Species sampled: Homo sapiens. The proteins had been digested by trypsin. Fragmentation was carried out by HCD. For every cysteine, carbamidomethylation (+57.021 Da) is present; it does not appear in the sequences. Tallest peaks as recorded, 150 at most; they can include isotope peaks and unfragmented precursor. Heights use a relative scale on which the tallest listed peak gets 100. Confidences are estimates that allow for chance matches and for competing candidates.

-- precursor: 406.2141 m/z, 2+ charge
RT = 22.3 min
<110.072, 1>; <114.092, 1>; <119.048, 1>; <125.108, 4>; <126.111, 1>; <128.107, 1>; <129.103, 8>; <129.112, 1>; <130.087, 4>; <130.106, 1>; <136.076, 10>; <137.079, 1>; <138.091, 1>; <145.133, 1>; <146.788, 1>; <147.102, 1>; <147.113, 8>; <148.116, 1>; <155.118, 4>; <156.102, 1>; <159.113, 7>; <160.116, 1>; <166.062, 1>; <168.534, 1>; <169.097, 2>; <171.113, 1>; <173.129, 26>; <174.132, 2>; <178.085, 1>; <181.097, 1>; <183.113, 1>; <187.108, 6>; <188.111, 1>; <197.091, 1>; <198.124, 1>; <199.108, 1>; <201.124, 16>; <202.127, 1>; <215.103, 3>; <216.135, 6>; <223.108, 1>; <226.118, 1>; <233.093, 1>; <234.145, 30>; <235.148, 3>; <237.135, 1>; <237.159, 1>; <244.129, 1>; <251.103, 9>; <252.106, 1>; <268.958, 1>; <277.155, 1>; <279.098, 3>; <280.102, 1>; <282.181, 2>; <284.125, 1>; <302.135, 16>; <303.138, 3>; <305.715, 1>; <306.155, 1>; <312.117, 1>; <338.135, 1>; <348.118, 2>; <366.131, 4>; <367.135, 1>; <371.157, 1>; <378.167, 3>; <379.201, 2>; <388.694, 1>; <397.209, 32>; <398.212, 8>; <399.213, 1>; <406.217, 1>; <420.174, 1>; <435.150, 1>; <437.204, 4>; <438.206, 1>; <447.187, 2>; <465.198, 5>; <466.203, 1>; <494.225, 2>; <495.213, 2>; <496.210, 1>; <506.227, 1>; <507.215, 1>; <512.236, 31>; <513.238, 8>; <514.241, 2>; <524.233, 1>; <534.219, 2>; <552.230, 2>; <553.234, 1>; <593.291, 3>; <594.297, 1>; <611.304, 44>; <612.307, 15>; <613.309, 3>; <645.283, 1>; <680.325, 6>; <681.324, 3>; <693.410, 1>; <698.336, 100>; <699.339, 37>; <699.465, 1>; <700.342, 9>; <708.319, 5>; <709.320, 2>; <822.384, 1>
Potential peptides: {"LSVDYSK": "99%"}
Mods: none; Theoretical neutral mass: 810.4123 Da; Matched intensity: 92%; Bond coverage: 6 of 6; From protein: Tubulin alpha-3E chain (TUBA3E, Q6PEY2); Position in protein: 157-163; Neutral mass: 810.414 Da; Order not fixed by the main ion series: none
Assignments: y(6) = 698.336, y(5) = 611.304, y(6)+i = 699.339, y(3) = 397.209, y(4) = 512.236, y(2) = 234.145, a(2) = 173.129, b(2) = 201.124, int SVD = 302.135, y(5)+i = 612.307, immonium Y = 136.076, y(6)+2i = 700.342, int YS = 251.103, y(4)+i = 513.238, y(1) = 147.113, y(3)+i = 398.212, y(1)-18 = 129.103, int SV-28 = 159.113, y(6)-18 = 680.325, y(2)-18 = 216.135, int SV = 187.108, int SVDY = 465.198, int DYS = 366.131, y(1)-17 = 130.087, int DY = 279.098, y(5)+2i = 613.309, int VDY = 378.167, y(5)-18 = 593.291, int VD = 215.103, y(2)+i = 235.148, y(6)-18+i = 681.324, int SVD+i = 303.138, a(2)+i = 174.132, y(3)-18 = 379.201, y(4)-17 = 495.213, y(4)-18 = 494.225, y(4)+2i = 514.241, b(3)-18 = 282.181, int DYS-18 = 348.118, int SV-18 = 169.097, b(2)+i = 202.127, int YS+i = 252.106, y(3)+2i = 399.213, b(2)-18 = 183.113, int YS-28 = 223.108, y(5)-18+i = 594.297, int SVDY+i = 466.203, y(5)^2 = 306.155, y(1)+i = 148.116, int DYS+i = 367.135, int DY+i = 280.102, int SVD-18 = 284.125, immonium Y+i = 137.079, int SV+i = 188.111, y(1)-18+i = 130.106, precursor^2 = 406.217, int SV-28+i = 160.116, int YS-18 = 233.093